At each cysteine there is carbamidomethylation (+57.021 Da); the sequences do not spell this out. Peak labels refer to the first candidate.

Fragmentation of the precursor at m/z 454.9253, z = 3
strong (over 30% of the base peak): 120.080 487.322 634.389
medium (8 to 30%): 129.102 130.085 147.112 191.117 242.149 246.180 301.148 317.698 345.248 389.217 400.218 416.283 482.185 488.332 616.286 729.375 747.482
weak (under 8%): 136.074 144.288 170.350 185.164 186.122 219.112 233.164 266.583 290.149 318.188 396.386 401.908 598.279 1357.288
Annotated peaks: 120.080 imm. F, 129.102 y1-H2O, 130.085 y1-NH3, 147.112 y1, 186.122 b2, 191.117 internal FA-CO, 219.112 internal FA, 242.149 internal AAV, 246.180 y2, 290.149 internal FAA, 301.148 b3, 317.698 y6++, 345.248 y3, 389.217 internal FAAV, 400.218 b4, 416.283 y4, 487.322 y5, 598.279 b6-H2O, 616.286 b6, 634.389 y6, 729.375 b7, 747.482 y7
Peptide matches:
1) GKDVSELFAAVVK (prob. 99%)
PTMs: none; Chemical formula: C62H103N15O19; Theoretical neutral mass: 1361.7555 Da; Share of listed intensity explained: 86%; Bonds covered: 10 of 12; From protein: AP-3 complex subunit beta (apb-3, O45718); Position in protein: 57-69; Species: Caenorhabditis elegans; Measured neutral mass: 1361.754 Da

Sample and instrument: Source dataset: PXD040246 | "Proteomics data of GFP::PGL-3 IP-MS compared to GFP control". Material from Caenorhabditis elegans was analysed. Sample conditions: material: embryos; treatment: heat stress (26 °C); extract: GFP-Trap immunoprecipitation. Digestion protease: trypsin. The peptide ions were fragmented by HCD; the mass spectrometer was Orbitrap Exploris 480.